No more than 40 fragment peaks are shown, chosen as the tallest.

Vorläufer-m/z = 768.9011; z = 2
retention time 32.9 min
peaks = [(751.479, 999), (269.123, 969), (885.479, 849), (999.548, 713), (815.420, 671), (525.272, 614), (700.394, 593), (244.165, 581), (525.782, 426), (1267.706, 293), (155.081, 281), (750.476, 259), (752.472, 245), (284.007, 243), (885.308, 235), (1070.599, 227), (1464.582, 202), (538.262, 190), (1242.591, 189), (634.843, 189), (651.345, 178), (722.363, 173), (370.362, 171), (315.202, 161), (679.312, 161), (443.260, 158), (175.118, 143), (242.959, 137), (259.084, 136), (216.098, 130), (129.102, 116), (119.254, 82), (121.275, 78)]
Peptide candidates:
* PGNPTALAN(deam)GTVQAPK, 99%
Molecular formula: C66H109N19O23
Calculated mass: 1535.7944 Da
Precursor mass error: -4.4 ppm
Backbone bonds with an ion: 9 of 15
Source protein: Lysophospholipid acyltransferase LPCAT4 (LPCAT4, Q643R3)
Protein's organism: Homo sapiens
Observed mass: 1535.788 Da
Stretches of unproven order: P1-G2, P4-A6, G10-V12, P15-K16
Fragment ions: y1-18 (129.102); b2 (155.081); y2 (244.165); b3 (269.123); y3 (315.202); y4 (443.260); b6 (538.262); y13^2+ (634.843); b7 (651.345); y7 (700.394); y8 (815.420); y10 (999.548)

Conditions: The sample comes from Homo sapiens. Peptide fragmentation: HCD.